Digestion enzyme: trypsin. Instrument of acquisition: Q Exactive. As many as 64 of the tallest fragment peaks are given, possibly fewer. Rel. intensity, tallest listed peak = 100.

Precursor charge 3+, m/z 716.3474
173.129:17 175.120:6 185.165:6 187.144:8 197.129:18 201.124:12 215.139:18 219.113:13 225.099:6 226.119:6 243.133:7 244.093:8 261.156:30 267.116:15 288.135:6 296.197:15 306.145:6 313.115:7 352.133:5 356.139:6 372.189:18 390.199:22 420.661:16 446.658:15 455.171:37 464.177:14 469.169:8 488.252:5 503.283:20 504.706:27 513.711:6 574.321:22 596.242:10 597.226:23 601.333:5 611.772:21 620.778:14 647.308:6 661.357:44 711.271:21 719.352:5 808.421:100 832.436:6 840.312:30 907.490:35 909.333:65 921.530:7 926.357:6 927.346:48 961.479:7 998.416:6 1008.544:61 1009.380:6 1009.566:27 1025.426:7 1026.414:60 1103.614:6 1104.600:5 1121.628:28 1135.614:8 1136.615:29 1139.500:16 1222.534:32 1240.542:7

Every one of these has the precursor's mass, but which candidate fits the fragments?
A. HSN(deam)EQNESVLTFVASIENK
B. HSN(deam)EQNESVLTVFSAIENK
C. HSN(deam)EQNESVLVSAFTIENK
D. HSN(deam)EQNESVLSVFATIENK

(B)
b and y ions matched in the spectrum: 21 for A, 23 for B, 17 for C and 18 for D.

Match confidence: 0.90
Not ruled out: HSNEQN(deam)ESVLTVFSAIENK	0.05
Fragment annotation for the first candidate: int. TV-CO = 173.129 | int. LT-CO = 187.144 | int. LT-H2O = 197.129 | int. TV = 201.124 | int. LT = 215.139 | b2 = 225.099 | int. IE = 243.133 | int. NE = 244.093 | y2 = 261.156 | int. FSA-H2O = 288.135 | int. FSA = 306.145 | b6^2 = 356.139 | y3-H2O = 372.189 | y3 = 390.199 | b7^2 = 420.661 | b8-H2O^2 = 455.171 | b8^2 = 464.177 | b4 = 469.169 | y4 = 503.283 | b9-H2O^2 = 504.706 | b9^2 = 513.711 | y5 = 574.321 | b5 = 597.226 | b11-H2O^2 = 611.772 | b11^2 = 620.778 | y6 = 661.357 | b6 = 711.271 | y7 = 808.421 | b7 = 840.312 | y8 = 907.490 | b8-H2O = 909.333 | b8 = 927.346 | a9 = 998.416 | y9 = 1008.544 | b9-NH3 = 1009.380 | b9 = 1026.414 | y10-H2O = 1103.614 | y10-NH3 = 1104.600 | y10 = 1121.628 | b10 = 1139.500 | b11-H2O = 1222.534 | b11 = 1240.542